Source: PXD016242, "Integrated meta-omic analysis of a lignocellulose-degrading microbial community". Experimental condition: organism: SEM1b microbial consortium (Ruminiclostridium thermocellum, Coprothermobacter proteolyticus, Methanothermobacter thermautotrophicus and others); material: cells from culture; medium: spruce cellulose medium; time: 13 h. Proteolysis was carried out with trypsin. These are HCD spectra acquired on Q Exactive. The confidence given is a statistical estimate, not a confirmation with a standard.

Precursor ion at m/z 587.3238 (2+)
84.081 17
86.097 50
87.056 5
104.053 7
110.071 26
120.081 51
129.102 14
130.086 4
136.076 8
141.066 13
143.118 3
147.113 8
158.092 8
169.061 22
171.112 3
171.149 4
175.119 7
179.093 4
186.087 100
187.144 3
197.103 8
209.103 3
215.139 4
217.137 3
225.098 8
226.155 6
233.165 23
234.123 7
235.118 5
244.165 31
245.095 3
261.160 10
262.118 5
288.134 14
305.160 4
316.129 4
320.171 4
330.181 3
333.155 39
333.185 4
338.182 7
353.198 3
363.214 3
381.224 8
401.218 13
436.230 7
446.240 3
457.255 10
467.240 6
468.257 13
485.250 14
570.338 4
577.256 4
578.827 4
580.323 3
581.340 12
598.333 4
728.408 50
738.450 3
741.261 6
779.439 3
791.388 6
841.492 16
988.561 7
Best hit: ANFIFISHPK (high, 99%)
Modifications: none
Monoisotopic mass: 1172.6342 Da
Precursor mass error: -1.0 ppm
Intensity explained: 79%
Cleavages seen: 8 of 9
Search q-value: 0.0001
Taxon: Acetivibrio thermocellus
Neutral mass: 1172.633 Da
Residues whose order the peaks leave open: A1-N2
Peak assignments: 84.081 imm K-NH3, 86.097 imm L/I, 87.056 imm N, 110.071 imm H, 120.081 imm F, 129.102 y1-H2O, 130.086 y1-NH3, 147.113 y1, 158.092 a2, 169.061 b2-NH3, 186.087 b2, 197.103 int(SH-CO), 225.098 int(SH), 226.155 y2-H2O, 233.165 int(FI-CO), 234.123 int(NF-CO), 235.118 int(HP), 244.165 y2, 261.160 int(FI), 262.118 int(NF), 305.160 a3, 316.129 b3-NH3, 320.171 int(ISH-H2O), 333.155 b3, 338.182 int(ISH), 363.214 y3-H2O, 381.224 y3, 446.240 b4, 468.257 y4, 485.250 int(FISH), 581.340 y5, 728.408 y6, 841.492 y7, 988.561 y8